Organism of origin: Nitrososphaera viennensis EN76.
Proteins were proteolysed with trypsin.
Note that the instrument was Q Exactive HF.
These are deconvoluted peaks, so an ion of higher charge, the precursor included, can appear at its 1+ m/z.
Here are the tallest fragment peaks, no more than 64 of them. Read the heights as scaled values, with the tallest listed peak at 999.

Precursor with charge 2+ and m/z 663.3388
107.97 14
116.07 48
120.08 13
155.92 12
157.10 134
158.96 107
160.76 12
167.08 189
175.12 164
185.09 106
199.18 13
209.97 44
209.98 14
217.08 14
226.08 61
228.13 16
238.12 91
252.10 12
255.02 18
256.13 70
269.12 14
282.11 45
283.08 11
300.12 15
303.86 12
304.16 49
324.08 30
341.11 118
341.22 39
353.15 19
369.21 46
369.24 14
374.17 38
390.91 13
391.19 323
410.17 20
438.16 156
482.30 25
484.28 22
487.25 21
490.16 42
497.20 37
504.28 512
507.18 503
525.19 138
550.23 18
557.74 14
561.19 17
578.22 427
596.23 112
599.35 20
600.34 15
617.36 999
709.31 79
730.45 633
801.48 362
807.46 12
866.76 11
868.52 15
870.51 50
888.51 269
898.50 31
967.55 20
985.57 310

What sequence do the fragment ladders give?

In neutral form, the 2+ precursor at m/z 663.3388 has a mass of 1324.663 Da.

Take water plus a proton (19.018) as the start and read the y series from the C-terminus:
y1 175.12: +156.10 = R
y2 304.16: +129.04 = E
y3 391.19: +87.03 = S
y4 504.28: +113.09 = L/I
y5 617.36: +113.08 = L/I
y6 730.45: +113.09 = L/I
y7 801.48: +71.03 = A
y8 888.51: +87.03 = S
y9 985.57: +97.06 = P
From the final y ion to the full peptide (MH+): 340.10 = a stretch of undetermined residues

b series (read from the N-terminus; start 1.007, a proton):
b 226.08: +225.07 = a stretch of undetermined residues
b 341.11: +115.03 = D
b 438.16: +97.05 = P
b 525.19: +87.03 = S
b 596.23: +71.04 = A
b 709.31: +113.08 = L/I

These singly charged ions give only part of the sequence: {225.07}DPSALLLSER. Mass does not tell L from I, so L stands for either.

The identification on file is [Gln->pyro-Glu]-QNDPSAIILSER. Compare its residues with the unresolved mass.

[Gln->pyro-Glu]-QN weighs 225.075, for the gap of 225.07.
Whole peptide: calculated 1324.662 Da, measured 1324.663.

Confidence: confident
What each peak is:
157.10: int. PS-CO
167.08: int. PS-H2O
175.12: y1
185.09: int. PS
217.08: int. SE
226.08: b2
238.12: int. PSA-H2O
256.13: int. PSA
282.11: int. DPS-H2O
300.12: int. DPS
304.16: y2
324.08: b3-NH3
341.11: b3
369.21: int. PSAI
374.17: y3-NH3
391.19: y3
410.17: a4
438.16: b4
482.30: int. PSAII
484.28: y9-H2O++
487.25: y4-NH3
497.20: a5
504.28: y4
507.18: b5-H2O
525.19: b5
578.22: b6-H2O
596.23: b6
599.35: y5-H2O
600.34: y5-NH3
617.36: y5
709.31: b7
730.45: y6
801.48: y7
870.51: y8-H2O
888.51: y8
967.55: y9-H2O
985.57: y9